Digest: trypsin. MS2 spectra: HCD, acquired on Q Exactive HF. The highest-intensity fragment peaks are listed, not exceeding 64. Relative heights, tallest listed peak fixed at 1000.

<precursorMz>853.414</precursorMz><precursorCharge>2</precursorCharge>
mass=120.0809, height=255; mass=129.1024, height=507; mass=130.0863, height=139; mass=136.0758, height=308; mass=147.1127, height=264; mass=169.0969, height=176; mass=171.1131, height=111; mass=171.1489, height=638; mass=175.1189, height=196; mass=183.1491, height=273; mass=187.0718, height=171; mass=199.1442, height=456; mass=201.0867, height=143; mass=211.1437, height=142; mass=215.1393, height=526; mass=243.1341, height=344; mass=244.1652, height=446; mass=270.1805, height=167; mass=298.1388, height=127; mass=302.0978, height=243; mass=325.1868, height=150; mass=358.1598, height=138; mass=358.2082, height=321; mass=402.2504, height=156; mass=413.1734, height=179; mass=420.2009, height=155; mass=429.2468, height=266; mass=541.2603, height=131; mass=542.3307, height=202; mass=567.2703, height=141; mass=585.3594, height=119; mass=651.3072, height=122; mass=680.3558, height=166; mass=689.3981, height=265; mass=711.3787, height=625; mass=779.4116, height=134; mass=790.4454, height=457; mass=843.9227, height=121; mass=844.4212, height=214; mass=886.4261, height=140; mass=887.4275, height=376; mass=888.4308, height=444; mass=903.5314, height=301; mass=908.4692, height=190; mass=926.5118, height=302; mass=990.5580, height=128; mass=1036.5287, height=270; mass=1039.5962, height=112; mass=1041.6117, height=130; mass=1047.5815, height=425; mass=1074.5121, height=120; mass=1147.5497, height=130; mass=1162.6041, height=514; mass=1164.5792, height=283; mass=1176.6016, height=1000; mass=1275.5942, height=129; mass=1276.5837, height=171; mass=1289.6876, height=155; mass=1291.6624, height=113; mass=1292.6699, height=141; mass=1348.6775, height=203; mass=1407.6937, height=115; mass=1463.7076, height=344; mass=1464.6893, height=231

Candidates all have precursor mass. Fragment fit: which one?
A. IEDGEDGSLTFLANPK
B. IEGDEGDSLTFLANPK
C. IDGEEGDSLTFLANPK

A, namely IEDGEDGSLTFLANPK. How many b and y ions match? 16 for A, 13 for B and 11 for C.

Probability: 99%
Ion assignments: y(1) = 147.1127; y(2) = 244.1652; y(3) = 358.2082; y(4) = 429.2468; y(5) = 542.3307; y(6) = 689.3981; y(7) = 790.4454; y(8) = 903.5314; y(9) = 990.5580; y(10) = 1047.5815; y(11) = 1162.6041; y(12) = 1291.6624; y(13) = 1348.6775; y(14) = 1463.7076; b(2) = 243.1341; b(3) = 358.1598; y(1)-18 = 129.1024; y(1)-17 = 130.0863; a(2) = 215.1393; prec-18^2+ = 844.4212; internal EDG = 302.0978; immonium F = 120.0809; y(12) isotope = 1292.6699